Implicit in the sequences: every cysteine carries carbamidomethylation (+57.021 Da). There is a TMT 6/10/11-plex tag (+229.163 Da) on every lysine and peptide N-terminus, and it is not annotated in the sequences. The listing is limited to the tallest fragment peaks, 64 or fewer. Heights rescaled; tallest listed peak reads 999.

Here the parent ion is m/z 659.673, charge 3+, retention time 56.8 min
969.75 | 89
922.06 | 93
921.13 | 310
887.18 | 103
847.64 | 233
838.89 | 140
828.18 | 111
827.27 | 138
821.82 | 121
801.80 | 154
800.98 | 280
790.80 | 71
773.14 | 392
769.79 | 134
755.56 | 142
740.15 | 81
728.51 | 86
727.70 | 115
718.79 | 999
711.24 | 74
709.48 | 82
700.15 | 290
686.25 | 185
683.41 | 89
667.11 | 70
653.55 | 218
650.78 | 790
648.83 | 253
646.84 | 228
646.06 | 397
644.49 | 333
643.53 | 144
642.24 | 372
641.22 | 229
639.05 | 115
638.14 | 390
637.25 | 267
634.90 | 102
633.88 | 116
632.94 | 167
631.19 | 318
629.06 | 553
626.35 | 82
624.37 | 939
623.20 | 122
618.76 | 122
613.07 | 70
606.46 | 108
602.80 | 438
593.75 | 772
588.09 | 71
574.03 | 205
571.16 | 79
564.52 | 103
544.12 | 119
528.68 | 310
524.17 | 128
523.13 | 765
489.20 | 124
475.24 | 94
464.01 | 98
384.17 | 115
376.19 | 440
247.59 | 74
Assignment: TEETCAPSVSYFK
Assignment confidence: firm, 99%
PTMs: only the fixed ones
Chemical formula: C82[13C]8H139N17[15N]2O28S
Explained intensity: 42%
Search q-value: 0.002
Species: Mus musculus
Annotation: y1 at 376.19; y2 at 523.13; y2 13C at 524.17; y7++ at 528.68; y8++ at 564.52; b3-H2O at 571.16; b9-H2O++ at 593.75; b9++ at 602.80; b10-H2O++ at 637.25; y9++ at 644.49; b10++ at 646.06; precursor-H2O+++ at 653.55; y3 at 686.25; b11-H2O++ at 718.79; b11++ at 727.70; y4 at 773.14; b6 at 921.13; b6 13C at 922.06

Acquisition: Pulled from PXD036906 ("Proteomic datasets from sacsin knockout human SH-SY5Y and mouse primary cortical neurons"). The sample under study is from Mus musculus. Protease used: trypsin. MS/MS fragmentation: CID. Low-resolution MS/MS; allow 0.5 m/z on fragment masses.